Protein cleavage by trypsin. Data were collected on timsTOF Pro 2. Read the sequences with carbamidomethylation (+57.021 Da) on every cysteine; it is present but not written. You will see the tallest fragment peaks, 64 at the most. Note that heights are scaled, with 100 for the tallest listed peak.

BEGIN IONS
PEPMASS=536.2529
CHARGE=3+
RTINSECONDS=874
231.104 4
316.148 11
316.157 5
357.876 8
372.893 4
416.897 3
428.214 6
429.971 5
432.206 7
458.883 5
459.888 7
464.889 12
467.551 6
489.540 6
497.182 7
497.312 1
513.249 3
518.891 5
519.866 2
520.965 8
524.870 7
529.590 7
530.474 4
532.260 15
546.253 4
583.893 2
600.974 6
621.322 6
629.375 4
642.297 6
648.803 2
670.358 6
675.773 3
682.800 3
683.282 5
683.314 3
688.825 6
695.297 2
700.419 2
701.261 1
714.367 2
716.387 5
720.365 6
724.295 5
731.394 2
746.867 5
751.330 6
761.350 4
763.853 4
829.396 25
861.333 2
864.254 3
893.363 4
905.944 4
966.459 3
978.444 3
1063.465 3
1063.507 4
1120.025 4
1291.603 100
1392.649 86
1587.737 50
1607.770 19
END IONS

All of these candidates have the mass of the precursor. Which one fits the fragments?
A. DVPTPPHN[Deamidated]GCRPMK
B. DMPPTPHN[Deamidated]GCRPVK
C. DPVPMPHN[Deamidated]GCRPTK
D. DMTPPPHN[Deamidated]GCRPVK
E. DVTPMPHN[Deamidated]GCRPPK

Candidate E, DVTPMPHN[Deamidated]GCRPPK. Matched b and y fragment ions: 1 for A, 1 for B, 0 for C, 1 for D and 9 for E.

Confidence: 0.98
Labelled peaks: 316.148 = b_3, 464.889 = y_12³⁺, 497.312 = y_4, 532.260 = y_9²⁺, 714.367 = y_6, 829.396 = y_7, 966.459 = y_8, 1063.507 = y_9, 1291.603 = y_11, 1392.649 = y_12